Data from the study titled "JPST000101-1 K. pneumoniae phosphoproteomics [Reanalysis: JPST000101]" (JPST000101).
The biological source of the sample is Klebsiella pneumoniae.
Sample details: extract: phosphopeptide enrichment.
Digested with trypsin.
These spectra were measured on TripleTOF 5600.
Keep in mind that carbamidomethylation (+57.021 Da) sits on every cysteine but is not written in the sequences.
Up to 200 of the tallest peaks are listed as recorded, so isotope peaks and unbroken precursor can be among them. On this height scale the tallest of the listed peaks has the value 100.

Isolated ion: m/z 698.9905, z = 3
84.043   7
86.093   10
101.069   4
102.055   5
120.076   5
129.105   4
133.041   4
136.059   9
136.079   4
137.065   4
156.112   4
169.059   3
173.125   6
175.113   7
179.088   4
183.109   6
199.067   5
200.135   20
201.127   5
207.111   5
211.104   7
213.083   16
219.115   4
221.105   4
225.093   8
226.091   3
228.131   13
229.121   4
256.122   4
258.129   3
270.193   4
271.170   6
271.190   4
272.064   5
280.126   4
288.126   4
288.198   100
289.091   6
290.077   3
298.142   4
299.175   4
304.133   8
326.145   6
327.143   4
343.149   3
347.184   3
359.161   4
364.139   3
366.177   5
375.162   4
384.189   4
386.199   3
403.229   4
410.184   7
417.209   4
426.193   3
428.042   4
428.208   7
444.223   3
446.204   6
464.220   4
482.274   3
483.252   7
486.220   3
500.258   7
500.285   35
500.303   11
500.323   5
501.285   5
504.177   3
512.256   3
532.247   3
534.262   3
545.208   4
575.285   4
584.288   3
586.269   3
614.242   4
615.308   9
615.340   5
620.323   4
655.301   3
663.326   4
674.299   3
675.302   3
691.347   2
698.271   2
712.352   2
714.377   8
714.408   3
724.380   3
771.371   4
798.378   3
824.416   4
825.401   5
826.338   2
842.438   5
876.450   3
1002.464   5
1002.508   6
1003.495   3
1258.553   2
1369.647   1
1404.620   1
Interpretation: NLSSFAAEGSECQVDPDLR (0.99)
PTMs: only the fixed ones | Theoretical neutral mass: 2093.9324 Da | Precursor error: +8.2 ppm | Measured neutral mass: 2093.950 Da | Order taken from the database: N1-L2, S3-A7, E8-E11, L18-R19
Peak labels: 84.043 E-H2O immonium; 102.055 E immonium; 133.041 C(cam) immonium; 200.135 a2; 211.104 b2-NH3; 228.131 b2; 270.193 y2-H2O; 288.198 y2; 298.142 b3-NH3; 384.189 b4-H2O; 386.199 y3-NH3; 403.229 y3; 482.274 y4-H2O; 483.252 y4-NH3; 500.285 y4; 501.285 y4 isotope; 532.247 b5-NH3; 615.308 y5; 691.347 b7; 714.377 y6; 824.416 y7-H2O; 825.401 y7-NH3; 842.438 y7; 1002.464 y8; 1258.553 y11-NH3; 1404.620 y12